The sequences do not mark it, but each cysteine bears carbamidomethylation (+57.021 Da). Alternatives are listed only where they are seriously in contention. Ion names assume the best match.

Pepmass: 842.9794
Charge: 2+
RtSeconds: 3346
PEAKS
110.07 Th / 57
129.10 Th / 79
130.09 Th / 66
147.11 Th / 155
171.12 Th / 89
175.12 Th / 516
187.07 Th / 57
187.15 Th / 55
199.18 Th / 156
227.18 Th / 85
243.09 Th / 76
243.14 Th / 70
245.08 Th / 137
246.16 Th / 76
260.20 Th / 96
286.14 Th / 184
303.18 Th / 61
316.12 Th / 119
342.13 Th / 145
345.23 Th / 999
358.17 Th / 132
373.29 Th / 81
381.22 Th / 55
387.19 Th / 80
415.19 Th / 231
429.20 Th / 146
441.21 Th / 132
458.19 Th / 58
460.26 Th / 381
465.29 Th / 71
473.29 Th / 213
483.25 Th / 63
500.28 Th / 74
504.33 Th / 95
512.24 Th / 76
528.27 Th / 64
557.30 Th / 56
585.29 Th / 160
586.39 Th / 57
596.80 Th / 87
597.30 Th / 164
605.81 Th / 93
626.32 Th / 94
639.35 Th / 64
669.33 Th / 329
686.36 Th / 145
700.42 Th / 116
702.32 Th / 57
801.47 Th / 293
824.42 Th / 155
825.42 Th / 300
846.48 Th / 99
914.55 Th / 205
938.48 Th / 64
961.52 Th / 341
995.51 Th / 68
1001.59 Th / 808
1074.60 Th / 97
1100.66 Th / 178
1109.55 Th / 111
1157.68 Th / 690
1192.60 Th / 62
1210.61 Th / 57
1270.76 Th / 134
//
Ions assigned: 175.12 y1; 303.18 y2; 473.29 y4; 700.42 y6; 801.47 y7; 914.55 y8; 1001.59 y9; 1100.66 y10; 1157.68 y11; 1270.76 y12; 171.12 b2; 286.14 b3; 415.19 b4; 528.27 b5; 585.29 b6; 387.19 a4; 500.28 a5; 557.30 a6; 316.12 ADE internal; 358.17 DEL internal; 429.20 ADEL internal
Likeliest peptide: VADELGVSLTNIGLQR - 0.99
Modified residues: none | Formula: C72H125N21O25 | Calculated monoisotopic mass: 1683.9155 Da | Error: +17.0 ppm | Share of listed intensity explained: 44% | Bonds covered: 12 of 15 | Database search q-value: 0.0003 | From protein: Putative ribose-phosphate pyrophosphokinase (prs, A0A2X0S8N4) | Organism: Brochothrix thermosphacta | Order not shown by the fragments: V1-A2, N11-I12, G13-L14

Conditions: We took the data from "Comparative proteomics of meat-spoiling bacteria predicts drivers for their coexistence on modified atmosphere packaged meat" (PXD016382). Conditions of this sample: material: bacterial cells; medium: meat simulation medium; time: exponential growth phase. The proteins were cleaved with trypsin. Precursors were fragmented using HCD; instrument: Q Exactive HF-X.